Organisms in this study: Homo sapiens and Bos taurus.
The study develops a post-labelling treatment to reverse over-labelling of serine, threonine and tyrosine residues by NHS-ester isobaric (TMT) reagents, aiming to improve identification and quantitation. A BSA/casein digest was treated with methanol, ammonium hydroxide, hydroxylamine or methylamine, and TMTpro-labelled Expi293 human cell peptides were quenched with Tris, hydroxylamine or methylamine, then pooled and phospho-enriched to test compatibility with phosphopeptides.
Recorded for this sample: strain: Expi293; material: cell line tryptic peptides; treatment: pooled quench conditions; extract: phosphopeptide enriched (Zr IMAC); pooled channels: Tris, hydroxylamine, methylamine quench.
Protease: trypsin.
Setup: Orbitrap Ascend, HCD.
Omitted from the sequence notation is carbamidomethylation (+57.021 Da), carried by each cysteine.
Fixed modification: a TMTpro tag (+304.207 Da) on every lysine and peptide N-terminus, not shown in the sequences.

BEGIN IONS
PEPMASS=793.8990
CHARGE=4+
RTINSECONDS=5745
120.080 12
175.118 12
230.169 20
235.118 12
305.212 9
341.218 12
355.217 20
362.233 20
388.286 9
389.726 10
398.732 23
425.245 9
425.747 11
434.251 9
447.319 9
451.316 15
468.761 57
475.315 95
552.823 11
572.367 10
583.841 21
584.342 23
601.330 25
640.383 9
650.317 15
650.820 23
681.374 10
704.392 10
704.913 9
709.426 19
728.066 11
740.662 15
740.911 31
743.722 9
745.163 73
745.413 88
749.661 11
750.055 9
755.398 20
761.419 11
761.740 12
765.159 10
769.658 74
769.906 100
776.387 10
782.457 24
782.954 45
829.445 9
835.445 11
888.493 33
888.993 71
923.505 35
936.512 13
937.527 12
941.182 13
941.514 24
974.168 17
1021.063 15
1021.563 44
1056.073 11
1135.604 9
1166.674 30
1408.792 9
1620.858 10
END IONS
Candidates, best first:
1. GIPHSAS(ph)PVS(ph)PDGVQIPLKEYGR [moderate, 80%]
2. GIPHS(ph)ASPVS(ph)PDGVQIPLKEYGR [very weak, 20%]
Species: Homo sapiens
Fragment matches for the leading candidate: 175.118 y1 +R, 1166.674 y7, 583.841 y7++, 640.383 y8++ +I, 782.457 y11++ +GVQ, 888.493 y13++ +PD, 362.233 b1 +G, 475.315 b2 +I, 572.367 b3 +P, 709.426 b4 +H, 355.217 b4++, 398.732 b5++ +S, 434.251 b6++ +A, 1021.063 y16-H3PO4++, 389.726 b5-H2O++, 425.245 b6-H2O++, 936.512 b7-H3PO4, 468.761 b7-H3PO4++, 650.317 b10-H3PO4++, 447.319 a2, 341.218 internal VQI, 305.212 tag ion, 584.342 y7++ M+1, 650.820 b10-H3PO4++ M+1